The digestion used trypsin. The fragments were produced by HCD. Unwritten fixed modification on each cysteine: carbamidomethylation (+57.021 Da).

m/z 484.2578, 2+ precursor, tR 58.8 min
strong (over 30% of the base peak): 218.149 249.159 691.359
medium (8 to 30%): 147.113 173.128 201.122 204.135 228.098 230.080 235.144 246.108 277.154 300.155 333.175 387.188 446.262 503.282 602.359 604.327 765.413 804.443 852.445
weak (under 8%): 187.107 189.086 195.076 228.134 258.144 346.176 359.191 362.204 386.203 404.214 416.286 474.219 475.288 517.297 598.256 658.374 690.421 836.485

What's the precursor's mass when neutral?
The m/z less the proton mass (1.00728), all multiplied by 2, is 966.501 Da.

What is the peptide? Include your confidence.
YLSSAIDAK
ID confidence: high, 99%
Also possible: none

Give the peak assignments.
249.16: a(2)
691.36: y(7)
218.15: y(2)
333.18: y(3)
804.44: y(8)
147.11: y(1)
277.15: b(2)
246.11: internal SSA
228.10: internal SSA-H2O
201.12: y(2)-NH3
387.19: internal SAID
604.33: y(6)
300.16: internal AID
446.26: y(4)
517.30: y(5)
359.19: internal LSSA
346.18: b(3)-H2O